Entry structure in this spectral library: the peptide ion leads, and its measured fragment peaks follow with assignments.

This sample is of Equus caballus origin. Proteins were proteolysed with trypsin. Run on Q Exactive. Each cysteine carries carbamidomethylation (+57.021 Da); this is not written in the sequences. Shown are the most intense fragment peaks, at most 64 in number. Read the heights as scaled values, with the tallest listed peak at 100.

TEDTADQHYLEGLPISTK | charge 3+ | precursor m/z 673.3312
* productMz:1219.4617; int:8
* productMz:1120.6199; int:10; label:y10
* productMz:894.4431; int:12; label:y16^2
* productMz:844.4774; int:9; label:y8
* productMz:715.4338; int:11; label:y7
* productMz:629.3481; int:8; label:y11^2
* productMz:545.3307; int:50; label:y5
* productMz:380.1929; int:7
* productMz:350.1721; int:14
* productMz:335.1928; int:34; label:y3
* productMz:319.1622; int:16
* productMz:298.1761; int:14; label:int(PIS)
* productMz:286.1395; int:8
* productMz:251.1035; int:19
* productMz:248.1609; int:24; label:y2
* productMz:244.0932; int:8; label:int(DQ)
* productMz:231.0980; int:37; label:b2
* productMz:230.1507; int:8; label:y2-H2O
* productMz:226.1189; int:8
* productMz:223.1080; int:8
* productMz:217.0824; int:11; label:int(DT)
* productMz:211.1447; int:12; label:int(LP)
* productMz:204.1349; int:33
* productMz:203.1030; int:100; label:a2
* productMz:201.1237; int:10; label:int(IS)
* productMz:189.0873; int:9; label:int(ST)
* productMz:187.0720; int:21; label:int(AD)
* productMz:185.0926; int:25
* productMz:183.1495; int:17; label:int(LP-CO)
* productMz:181.0974; int:14
* productMz:175.1192; int:9
* productMz:170.0966; int:29
* productMz:170.0452; int:9
* productMz:168.0658; int:17
* productMz:159.1131; int:10
* productMz:159.0918; int:17
* productMz:159.0767; int:23; label:int(AD-CO)
* productMz:155.0817; int:5
* productMz:147.1131; int:49; label:y1
* productMz:141.0660; int:9
* productMz:140.0709; int:44
* productMz:136.0760; int:70; label:Y immonium
* productMz:133.0435; int:9
* productMz:130.0866; int:22; label:y1-NH3
* productMz:129.1026; int:99; label:y1-H2O
* productMz:127.0870; int:5
* productMz:120.0813; int:59
* productMz:110.0719; int:51; label:H immonium
* productMz:102.0556; int:19; label:E immonium
* productMz:101.0716; int:14; label:Q immonium
Assignment confidence: 0.99

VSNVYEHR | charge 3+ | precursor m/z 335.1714
* productMz:828.3638; int:9
* productMz:713.3387; int:5
* productMz:703.3533; int:27; label:y5
* productMz:614.2697; int:10
* productMz:604.2851; int:72; label:y4
* productMz:587.2580; int:5; label:y4-NH3
* productMz:586.2748; int:3; label:y4-H2O
* productMz:441.2214; int:33; label:y3
* productMz:430.1729; int:4; label:int(YEH)
* productMz:424.1933; int:3; label:y3-NH3
* productMz:423.2104; int:6; label:y3-H2O
* productMz:419.1932; int:6
* productMz:406.1840; int:4
* productMz:370.2004; int:4
* productMz:352.1799; int:3; label:y5^2
* productMz:312.1784; int:67; label:y2
* productMz:302.6469; int:5; label:y4^2
* productMz:301.1511; int:8; label:b3
* productMz:295.1520; int:11; label:y2-NH3
* productMz:294.1681; int:7; label:y2-H2O
* productMz:284.1245; int:3; label:b3-NH3
* productMz:283.1409; int:3; label:b3-H2O
* productMz:278.1251; int:3
* productMz:267.1089; int:4; label:int(EH)
* productMz:256.1295; int:23
* productMz:252.1457; int:7
* productMz:249.0987; int:6; label:int(EH-H2O)
* productMz:244.1658; int:7
* productMz:238.1186; int:3
* productMz:235.1446; int:6
* productMz:221.1036; int:5
* productMz:214.1192; int:5; label:int(NV)
* productMz:212.1089; int:2; label:y3-H2O^2
* productMz:202.0827; int:92; label:int(SN)
* productMz:187.1079; int:4; label:b2
* productMz:186.1241; int:28; label:int(NV-CO)
* productMz:185.0562; int:18
* productMz:184.0721; int:3; label:int(SN-H2O)
* productMz:175.1194; int:53; label:y1
* productMz:174.0879; int:9; label:int(SN-CO)
* productMz:169.0974; int:6; label:b2-H2O
* productMz:167.0455; int:7
* productMz:167.0340; int:3
* productMz:159.1131; int:13; label:a2
* productMz:158.0928; int:7; label:y1-NH3
* productMz:157.1088; int:2; label:y1-H2O
* productMz:157.0611; int:28
* productMz:156.0771; int:5
* productMz:155.0930; int:2
* productMz:152.0709; int:2
* productMz:149.0237; int:100
* productMz:147.1131; int:4
* productMz:141.1025; int:10
* productMz:136.0760; int:47; label:Y immonium
* productMz:130.0865; int:4
* productMz:129.1027; int:12
* productMz:127.0871; int:5
* productMz:124.0154; int:6
* productMz:119.0496; int:2
* productMz:116.0711; int:3
* productMz:115.0508; int:19
* productMz:112.0876; int:5; label:R-NH3 immonium
* productMz:110.0718; int:36; label:H immonium
* productMz:100.0764; int:3
Assignment confidence: 0.99

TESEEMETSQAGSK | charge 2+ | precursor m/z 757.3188
* productMz:1067.4557; int:21; label:y10
* productMz:938.4188; int:18; label:y9
* productMz:807.3849; int:19; label:y8
* productMz:678.3383; int:29; label:y7
* productMz:577.2937; int:22; label:y6
* productMz:362.2027; int:25; label:y4
* productMz:291.1655; int:23; label:y3
* productMz:231.0968; int:77; label:b2
* productMz:217.0809; int:37; label:int(ES)
* productMz:203.1020; int:100; label:a2
* productMz:189.0864; int:18; label:int(TS)
* productMz:168.0652; int:11
* productMz:140.0703; int:17
* productMz:102.0551; int:21; label:E immonium
Assignment confidence: 0.99

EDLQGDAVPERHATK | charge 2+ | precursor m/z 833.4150
* productMz:1180.6100; int:38; label:y11
* productMz:1123.5848; int:12; label:y10
* productMz:1008.5575; int:26; label:y9
* productMz:937.5211; int:11; label:y8
* productMz:838.4539; int:100; label:y7
* productMz:824.4094; int:10; label:precursor-H2O^2
* productMz:815.4509; int:14
* productMz:790.4551; int:10
* productMz:779.4054; int:11
* productMz:711.3832; int:6; label:y13^2
* productMz:710.3594; int:12
* productMz:676.3790; int:15
* productMz:640.2589; int:10; label:b6-H2O
* productMz:451.2374; int:10
* productMz:358.1611; int:5; label:b3
* productMz:357.1772; int:9; label:int(DLQ)
* productMz:355.1248; int:5
* productMz:340.1505; int:14; label:b3-H2O
* productMz:248.1606; int:12; label:y2
* productMz:245.0773; int:47; label:b2
* productMz:242.1501; int:11; label:int(LQ)
* productMz:227.0663; int:9; label:b2-H2O
* productMz:217.0820; int:5; label:a2
* productMz:129.1025; int:11; label:y1-H2O
* productMz:110.0717; int:11; label:H immonium
* productMz:101.0714; int:13; label:Q immonium
Assignment confidence: 0.99

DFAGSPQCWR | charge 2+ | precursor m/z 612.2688
* productMz:997.5051; int:5
* productMz:961.4320; int:22; label:y8
* productMz:890.3956; int:28; label:y7
* productMz:889.4930; int:4
* productMz:872.3807; int:5; label:y7-H2O
* productMz:833.3739; int:8; label:y6
* productMz:776.4094; int:6
* productMz:746.3418; int:39; label:y5
* productMz:729.3113; int:4; label:y5-NH3
* productMz:663.3276; int:6
* productMz:649.2880; int:8; label:y4
* productMz:521.2302; int:7; label:y3
* productMz:504.2025; int:4; label:y3-NH3
* productMz:408.1857; int:5; label:y6-H2O^2
* productMz:391.1610; int:4; label:b4
* productMz:386.1501; int:5; label:int(PQC)
* productMz:373.6743; int:14; label:y5^2
* productMz:355.0705; int:13
* productMz:334.1410; int:6; label:b3
* productMz:304.1296; int:5
* productMz:299.0620; int:4
* productMz:293.1615; int:6
* productMz:285.0105; int:7
* productMz:277.1189; int:4
* productMz:263.1033; int:38; label:b2
* productMz:239.0954; int:4
* productMz:235.1082; int:100; label:a2
* productMz:227.1394; int:4
* productMz:226.1192; int:9; label:int(PQ)
* productMz:225.0985; int:4
* productMz:217.0976; int:5
* productMz:216.0987; int:4; label:int(AGS)
* productMz:199.1446; int:13
* productMz:175.1194; int:22; label:y1
* productMz:175.0868; int:11
* productMz:147.1131; int:6
* productMz:136.0760; int:14
* productMz:133.0435; int:4; label:C(cam) immonium
* productMz:130.0868; int:5
* productMz:130.0654; int:6
* productMz:129.1027; int:13
* productMz:129.0663; int:4; label:int(AG)
* productMz:120.0813; int:42; label:F immonium
* productMz:115.0871; int:7
* productMz:110.0719; int:20
* productMz:101.0717; int:6; label:Q immonium
Assignment confidence: 0.99